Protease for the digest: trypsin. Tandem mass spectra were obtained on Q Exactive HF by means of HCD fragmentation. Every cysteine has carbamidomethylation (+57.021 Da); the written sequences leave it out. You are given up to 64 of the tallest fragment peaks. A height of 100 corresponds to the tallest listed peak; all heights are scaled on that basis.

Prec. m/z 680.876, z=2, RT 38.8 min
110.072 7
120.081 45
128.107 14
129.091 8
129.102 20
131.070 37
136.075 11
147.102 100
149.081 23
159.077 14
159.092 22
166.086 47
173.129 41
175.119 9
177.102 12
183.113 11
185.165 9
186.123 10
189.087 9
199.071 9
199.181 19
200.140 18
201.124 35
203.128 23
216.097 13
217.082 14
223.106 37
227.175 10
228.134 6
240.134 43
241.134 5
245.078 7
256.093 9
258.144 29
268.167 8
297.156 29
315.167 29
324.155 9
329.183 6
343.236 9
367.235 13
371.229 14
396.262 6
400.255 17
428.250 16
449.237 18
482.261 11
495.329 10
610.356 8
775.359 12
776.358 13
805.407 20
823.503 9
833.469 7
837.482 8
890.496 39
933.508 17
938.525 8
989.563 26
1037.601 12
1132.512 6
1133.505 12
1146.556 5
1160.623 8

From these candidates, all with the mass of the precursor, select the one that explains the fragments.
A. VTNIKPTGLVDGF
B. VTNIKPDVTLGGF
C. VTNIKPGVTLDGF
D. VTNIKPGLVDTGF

D
Matched fragment ions of the b and y series: 8 for A, 8 for B, 8 for C and 11 for D.

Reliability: near certain, 99%
Fragment annotation: 166.09: y1; 120.08: immonium F; 173.13: a2; 223.11: y2; 201.12: b2; 315.17: b3; 297.16: b3-H2O; 805.41: y8; 400.26: a4; 933.51: y9; 428.25: b4; 367.24: int(PGLV); 1037.60: b10; 482.26: int(PGLVD); 183.11: b2-H2O; 324.16: y3; 823.50: b8; 268.17: int(PGL); 1160.62: y11; 396.26: int(IKPG); 329.18: int(TNI)